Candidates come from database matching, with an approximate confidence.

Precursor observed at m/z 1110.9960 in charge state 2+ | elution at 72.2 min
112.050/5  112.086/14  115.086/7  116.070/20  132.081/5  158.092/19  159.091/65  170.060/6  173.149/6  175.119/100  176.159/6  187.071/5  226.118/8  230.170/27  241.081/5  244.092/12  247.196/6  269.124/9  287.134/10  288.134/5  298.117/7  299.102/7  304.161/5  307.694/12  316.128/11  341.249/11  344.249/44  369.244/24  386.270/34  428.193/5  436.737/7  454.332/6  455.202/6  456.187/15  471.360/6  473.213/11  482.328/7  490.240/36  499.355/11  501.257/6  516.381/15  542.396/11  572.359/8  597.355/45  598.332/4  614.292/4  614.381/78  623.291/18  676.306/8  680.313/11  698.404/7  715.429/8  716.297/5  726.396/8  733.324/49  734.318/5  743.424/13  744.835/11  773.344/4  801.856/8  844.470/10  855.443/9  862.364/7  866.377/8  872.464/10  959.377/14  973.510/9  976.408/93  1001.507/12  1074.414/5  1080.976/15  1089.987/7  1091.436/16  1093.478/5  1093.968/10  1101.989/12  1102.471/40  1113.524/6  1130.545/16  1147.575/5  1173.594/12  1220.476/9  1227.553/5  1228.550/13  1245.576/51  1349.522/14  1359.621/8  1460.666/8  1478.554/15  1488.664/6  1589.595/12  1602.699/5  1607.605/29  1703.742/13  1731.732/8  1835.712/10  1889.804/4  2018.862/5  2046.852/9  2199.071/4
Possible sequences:
1. [TMT6plex]-RLDEEEEDNEGGEWER, probability 99%
Formula: C88[13C]4H138N25[15N]O38
Error: +0.2 ppm
Matched intensity: 77%
Taxon: Homo sapiens
Neutral mass: 2219.977 Da
Order not shown by the fragments: none
Assignments:
* 175.119 = y(1)
* 304.161 = y(2)
* 490.240 = y(3)
* 676.306 = y(5)
* 733.324 = y(6)
* 862.364 = y(7)
* 976.408 = y(8)
* 1091.436 = y(9)
* 1220.476 = y(10)
* 1349.522 = y(11)
* 1478.554 = y(12)
* 1607.605 = y(13)
* 1835.712 = y(15)
* 386.270 = b(1)
* 499.355 = b(2)
* 614.381 = b(3)
* 743.424 = b(4)
* 872.464 = b(5)
* 1001.507 = b(6)
* 1130.545 = b(7)
* 1245.576 = b(8)
* 623.291 = b(8) 2+
* 1359.621 = b(9)
* 680.313 = b(9) 2+
* 1488.664 = b(10)
* 744.835 = b(10) 2+
* 773.344 = b(11) 2+
* 1602.699 = b(12)
* 801.856 = b(12) 2+
* 1731.732 = b(13)
* 866.377 = b(13) 2+
* 2046.852 = b(15)
* 158.092 = y(1)-NH3
* 287.134 = y(2)-NH3
* 473.213 = y(3)-NH3
* 716.297 = y(6)-NH3
* 959.377 = y(8)-NH3
* 1074.414 = y(9)-NH3
* 1589.595 = y(13)-H2O
* 482.328 = b(2)-NH3
* 597.355 = b(3)-NH3
* 726.396 = b(4)-NH3
* 855.443 = b(5)-NH3
* 1113.524 = b(7)-NH3
* 1228.550 = b(8)-NH3
* 614.292 = b(8)-H2O 2+
* 471.360 = a(2)
* 715.429 = a(4)
* 844.470 = a(5)
* 973.510 = a(6)
* 1460.666 = a(10)
* 1703.742 = a(13)
* 2018.862 = a(15)
* 1101.989 = p-H2O 2+
* 1102.471 = p-NH3 2+
* 187.071 = internal-EG
* 244.092 = internal-NE
* 288.134 = internal-EW-CO
* 298.117 = internal-EW-H2O
* 316.128 = internal-EW
* 112.086 = imm R-NH3
* 159.091 = imm W
* 230.170 = intact tag

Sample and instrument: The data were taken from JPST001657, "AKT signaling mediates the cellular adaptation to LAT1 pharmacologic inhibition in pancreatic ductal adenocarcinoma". The biological material was derived from Homo sapiens. Sample conditions: strain: MIA PaCa-2; material: cells. Digest: trypsin. The instrument used was Q Exactive.